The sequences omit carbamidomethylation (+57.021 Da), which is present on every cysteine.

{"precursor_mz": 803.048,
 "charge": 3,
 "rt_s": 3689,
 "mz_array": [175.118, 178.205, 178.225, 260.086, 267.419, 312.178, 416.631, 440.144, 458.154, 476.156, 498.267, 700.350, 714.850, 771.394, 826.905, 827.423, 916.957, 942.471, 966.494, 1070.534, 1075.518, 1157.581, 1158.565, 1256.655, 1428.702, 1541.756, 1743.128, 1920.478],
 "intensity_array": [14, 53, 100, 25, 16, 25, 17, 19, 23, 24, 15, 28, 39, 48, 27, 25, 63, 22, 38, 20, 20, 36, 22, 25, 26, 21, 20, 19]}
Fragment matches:
| m/z | ion |
|---|---|
| 916.957 | y14^2 |
| 771.394 | y12^2 |
| 714.850 | y11^2 |
| 966.494 | y15^2 |
| 1157.581 | y8 |
| 700.350 | y5 |
| 826.905 | y13-17^2 |
| 1428.702 | y11 |
| 260.086 | b3 |
| 312.178 | y2 |
| 1256.655 | y9 |
| 476.156 | b5 |
| 458.154 | b5-18 |
| 1541.756 | y12 |
| 1070.534 | y7 |
| 498.267 | y3 |
| 175.118 | y1 |
Rank 1: SGDSEVYQLGDVSQK(gg)TTWHR
Chance of being right: 99%
Mods: a diglycine remnant of ubiquitin on K15
Molecular formula: C102H155N31O37
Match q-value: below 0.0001

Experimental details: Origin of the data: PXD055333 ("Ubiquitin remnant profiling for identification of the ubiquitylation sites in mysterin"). Species sampled: Homo sapiens. The study maps ubiquitylation sites in the ubiquitin ligase mysterin by ubiquitin remnant (K-ε-GG) profiling. HEK293T cells transiently expressed FLAG-tagged wild-type mysterin or its RING finger, RZ finger, ATPase, or combined mutants, or an empty mock control, each in duplicate. The sample: strain: HEK293T; material: cells; genotype: mysterin ATPase mutant (K2426A/K2775A) overexpression; extract: K-ε-GG ubiquitin remnant peptide enrichment. Digest: trypsin. MS2 spectra: HCD, acquired on Orbitrap Fusion Lumos.